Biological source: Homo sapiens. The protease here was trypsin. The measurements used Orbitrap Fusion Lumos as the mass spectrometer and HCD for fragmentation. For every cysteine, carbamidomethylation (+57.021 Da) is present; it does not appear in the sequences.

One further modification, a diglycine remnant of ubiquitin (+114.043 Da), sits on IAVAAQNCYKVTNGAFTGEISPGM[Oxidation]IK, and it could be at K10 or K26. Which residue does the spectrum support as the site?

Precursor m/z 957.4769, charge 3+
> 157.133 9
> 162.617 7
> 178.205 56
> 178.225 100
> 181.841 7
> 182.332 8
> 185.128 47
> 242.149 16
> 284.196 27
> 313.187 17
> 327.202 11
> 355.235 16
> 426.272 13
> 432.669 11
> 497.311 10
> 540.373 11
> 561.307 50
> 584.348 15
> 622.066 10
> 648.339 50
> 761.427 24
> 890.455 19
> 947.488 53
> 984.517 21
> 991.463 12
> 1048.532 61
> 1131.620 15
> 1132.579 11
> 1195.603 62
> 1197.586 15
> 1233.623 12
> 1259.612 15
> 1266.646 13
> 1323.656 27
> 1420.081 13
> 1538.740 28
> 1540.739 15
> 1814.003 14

IAVAAQNCYK[GG]VTNGAFTGEISPGM[Oxidation]IK, modified at K10. ion(s): y9 at 947.488, y10 at 1048.532 and y11 at 1195.603 | fits: K10 | does not fit: K26.

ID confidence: 0.98
Fragment annotation:
m/z 157.133: a2
m/z 185.128: b2
m/z 242.149: internal AVA
m/z 284.196: b3
m/z 313.187: internal AVAA
m/z 355.235: b4
m/z 426.272: b5
m/z 497.311: y5-CH4SO
m/z 561.307: y5
m/z 648.339: y6
m/z 761.427: y7
m/z 890.455: y8
m/z 947.488: y9
m/z 991.463: b9
m/z 1048.532: y10
m/z 1195.603: y11
m/z 1233.623: b10
m/z 1266.646: y12
m/z 1323.656: y13
m/z 1538.740: y15